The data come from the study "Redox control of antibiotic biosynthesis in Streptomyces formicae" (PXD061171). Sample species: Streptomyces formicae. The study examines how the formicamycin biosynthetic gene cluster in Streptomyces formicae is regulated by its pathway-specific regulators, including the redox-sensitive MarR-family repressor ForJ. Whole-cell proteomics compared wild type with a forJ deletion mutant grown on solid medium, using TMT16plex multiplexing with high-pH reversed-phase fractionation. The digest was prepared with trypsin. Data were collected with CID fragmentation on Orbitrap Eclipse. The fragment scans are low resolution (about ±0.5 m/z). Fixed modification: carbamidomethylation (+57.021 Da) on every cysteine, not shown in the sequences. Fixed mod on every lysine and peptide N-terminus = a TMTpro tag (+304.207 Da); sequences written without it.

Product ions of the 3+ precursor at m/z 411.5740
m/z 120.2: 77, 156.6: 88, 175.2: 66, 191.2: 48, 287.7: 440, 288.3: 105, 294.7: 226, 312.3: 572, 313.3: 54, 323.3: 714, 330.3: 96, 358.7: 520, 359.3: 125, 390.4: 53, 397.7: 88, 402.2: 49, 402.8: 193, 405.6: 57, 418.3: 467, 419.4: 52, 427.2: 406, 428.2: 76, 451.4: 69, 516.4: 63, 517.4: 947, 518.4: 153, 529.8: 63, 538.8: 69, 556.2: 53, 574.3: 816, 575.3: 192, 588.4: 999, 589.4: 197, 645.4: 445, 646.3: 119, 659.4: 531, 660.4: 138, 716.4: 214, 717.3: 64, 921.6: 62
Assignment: LVAAFDHR
Confidence in the match: 99%
Modifications: only the fixed ones; Chemical formula: C50[13C]7H90N14[15N]2O14; Matched intensity: 91%; Bonds covered: 7 of 7; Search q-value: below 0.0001; Residues whose order the peaks leave open: none
Peak labels:
m/z 120.2: 77 "F immonium", 156.6: 88 "y2++", 175.2: 66 "y1", 191.2: 48 "unassigned", 287.7: 440 "y4++", 288.3: 105 "unassigned", 294.7: 226 "b3++", 312.3: 572 "y2", 313.3: 54 "unassigned", 323.3: 714 "y5++", 330.3: 96 "b4++", 358.7: 520 "y6++", 359.3: 125 "unassigned", 390.4: 53 "a1", 397.7: 88 "unassigned", 402.2: 49 "unassigned", 402.8: 193 "unassigned", 405.6: 57 "p-H2O+++", 418.3: 467 "b1", 419.4: 52 "b1 isotope", 427.2: 406 "y3", 428.2: 76 "y3 isotope", 451.4: 69 "unassigned", 516.4: 63 "unassigned", 517.4: 947 "b2", 518.4: 153 "b2 isotope", 529.8: 63 "b7++", 538.8: 69 "unassigned", 556.2: 53 "y4-H2O", 574.3: 816 "y4", 575.3: 192 "y4 isotope", 588.4: 999 "b3", 589.4: 197 "b3 isotope", 645.4: 445 "y5", 646.3: 119 "y5 isotope", 659.4: 531 "b4", 660.4: 138 "b4 isotope", 716.4: 214 "y6", 717.3: 64 "y6 isotope", 921.6: 62 "b6"